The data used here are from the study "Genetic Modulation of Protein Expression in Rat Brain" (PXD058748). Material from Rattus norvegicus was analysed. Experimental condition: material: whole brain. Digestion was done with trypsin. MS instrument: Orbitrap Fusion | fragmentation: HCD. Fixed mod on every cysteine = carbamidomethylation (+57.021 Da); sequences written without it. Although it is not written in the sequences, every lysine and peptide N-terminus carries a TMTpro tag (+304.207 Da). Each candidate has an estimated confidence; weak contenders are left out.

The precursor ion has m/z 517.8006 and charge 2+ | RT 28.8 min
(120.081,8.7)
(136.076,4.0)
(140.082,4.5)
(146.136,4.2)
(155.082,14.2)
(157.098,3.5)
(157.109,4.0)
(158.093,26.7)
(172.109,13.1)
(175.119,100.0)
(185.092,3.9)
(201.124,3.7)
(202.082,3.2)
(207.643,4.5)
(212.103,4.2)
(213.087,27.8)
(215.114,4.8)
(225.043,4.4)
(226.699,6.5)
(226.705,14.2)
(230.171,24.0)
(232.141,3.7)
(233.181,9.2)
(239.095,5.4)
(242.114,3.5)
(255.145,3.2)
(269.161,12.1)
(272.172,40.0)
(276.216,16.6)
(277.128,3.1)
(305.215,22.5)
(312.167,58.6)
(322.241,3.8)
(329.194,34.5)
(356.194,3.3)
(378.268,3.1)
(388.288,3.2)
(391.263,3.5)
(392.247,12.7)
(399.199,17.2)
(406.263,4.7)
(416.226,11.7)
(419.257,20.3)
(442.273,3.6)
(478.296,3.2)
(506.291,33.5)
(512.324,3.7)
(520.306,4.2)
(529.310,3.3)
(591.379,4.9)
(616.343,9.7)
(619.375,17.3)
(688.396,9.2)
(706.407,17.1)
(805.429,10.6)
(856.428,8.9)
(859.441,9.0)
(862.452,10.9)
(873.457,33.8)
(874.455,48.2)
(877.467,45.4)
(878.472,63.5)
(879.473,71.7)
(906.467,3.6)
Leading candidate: NSISPGR - firm, 99%
Modifications: only the fixed ones
Calculated mass: 1033.5841 Da
Bond coverage: 6 of 6
Protein: Adenomatous polyposis coli protein (Apc, P70478)
Residues: 2327-2333
Taxon: Rattus norvegicus
Observed mass: 1033.587 Da
Stretches of unproven order: none
Assignments:
(120.081,8.7) [?]
(136.076,4.0) [?]
(140.082,4.5) [?]
(146.136,4.2) [?]
(155.082,14.2) [?]
(157.098,3.5) [?]
(157.109,4.0) [y1-H2O]
(158.093,26.7) [y1-NH3]
(172.109,13.1) [?]
(175.119,100.0) [y1]
(185.092,3.9) [?]
(201.124,3.7) [?]
(202.082,3.2) [?]
(207.643,4.5) [?]
(212.103,4.2) [?]
(213.087,27.8) [?]
(215.114,4.8) [y2-NH3]
(225.043,4.4) [?]
(226.699,6.5) [?]
(226.705,14.2) [?]
(230.171,24.0) [?]
(232.141,3.7) [y2]
(233.181,9.2) [?]
(239.095,5.4) [?]
(242.114,3.5) [internal-SPG]
(255.145,3.2) [?]
(269.161,12.1) [?]
(272.172,40.0) [?]
(276.216,16.6) [?]
(277.128,3.1) [?]
(305.215,22.5) [whole tag]
(312.167,58.6) [y3-NH3]
(322.241,3.8) [?]
(329.194,34.5) [y3]
(356.194,3.3) [?]
(378.268,3.1) [?]
(388.288,3.2) [?]
(391.263,3.5) [a1]
(392.247,12.7) [?]
(399.199,17.2) [y4-NH3]
(406.263,4.7) [?]
(416.226,11.7) [y4]
(419.257,20.3) [b1]
(442.273,3.6) [?]
(478.296,3.2) [a2]
(506.291,33.5) [b2]
(512.324,3.7) [?]
(520.306,4.2) [?]
(529.310,3.3) [y5]
(591.379,4.9) [a3]
(616.343,9.7) [y6]
(619.375,17.3) [b3]
(688.396,9.2) [b4-H2O]
(706.407,17.1) [b4]
(805.429,10.6) [?]
(856.428,8.9) [?]
(859.441,9.0) [?]
(862.452,10.9) [?]
(873.457,33.8) [?]
(874.455,48.2) [?]
(877.467,45.4) [?]
(878.472,63.5) [?]
(879.473,71.7) [?]
(906.467,3.6) [?]